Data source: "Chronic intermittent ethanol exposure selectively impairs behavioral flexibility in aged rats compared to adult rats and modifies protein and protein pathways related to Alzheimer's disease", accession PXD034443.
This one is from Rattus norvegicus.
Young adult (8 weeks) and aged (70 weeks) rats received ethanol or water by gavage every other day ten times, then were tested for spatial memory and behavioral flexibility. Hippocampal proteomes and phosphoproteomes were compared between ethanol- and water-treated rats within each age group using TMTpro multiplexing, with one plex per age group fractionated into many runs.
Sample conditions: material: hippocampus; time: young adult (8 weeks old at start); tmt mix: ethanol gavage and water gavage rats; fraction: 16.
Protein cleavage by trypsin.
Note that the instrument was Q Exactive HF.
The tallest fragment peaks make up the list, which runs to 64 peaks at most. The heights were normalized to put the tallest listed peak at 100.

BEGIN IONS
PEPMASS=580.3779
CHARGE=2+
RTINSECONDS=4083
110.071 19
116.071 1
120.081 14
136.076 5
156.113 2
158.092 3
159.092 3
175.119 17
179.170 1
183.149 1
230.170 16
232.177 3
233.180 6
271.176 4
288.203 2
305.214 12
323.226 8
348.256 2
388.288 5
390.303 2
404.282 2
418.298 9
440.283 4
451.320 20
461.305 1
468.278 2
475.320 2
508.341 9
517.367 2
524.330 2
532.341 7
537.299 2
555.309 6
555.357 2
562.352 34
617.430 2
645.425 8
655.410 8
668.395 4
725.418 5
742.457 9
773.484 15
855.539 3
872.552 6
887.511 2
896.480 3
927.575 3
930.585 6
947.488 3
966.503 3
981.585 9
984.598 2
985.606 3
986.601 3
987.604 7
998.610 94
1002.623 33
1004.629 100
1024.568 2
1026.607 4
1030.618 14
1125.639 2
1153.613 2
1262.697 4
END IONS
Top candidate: [TMTpro]-LGGLQVLR
Reliability: 0.99
Chemical formula: C46[13C]7H95N13[15N]2O13
Theoretical neutral mass: 1158.7409 Da
Mass error: +0.3 ppm
Explained intensity: 17%
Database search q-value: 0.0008
Protein's organism: Rattus norvegicus
Observed mass: 1158.741 Da
Order not fixed by the main ion series: none
Identified fragments:
175.119: y1
288.203: y2
742.457: y7
418.298: b1
475.320: b2
532.341: b3
645.425: b4
773.484: b5
872.552: b6
158.092: y1-NH3
271.176: y2-NH3
390.303: a1
617.430: a4
305.214: intact tag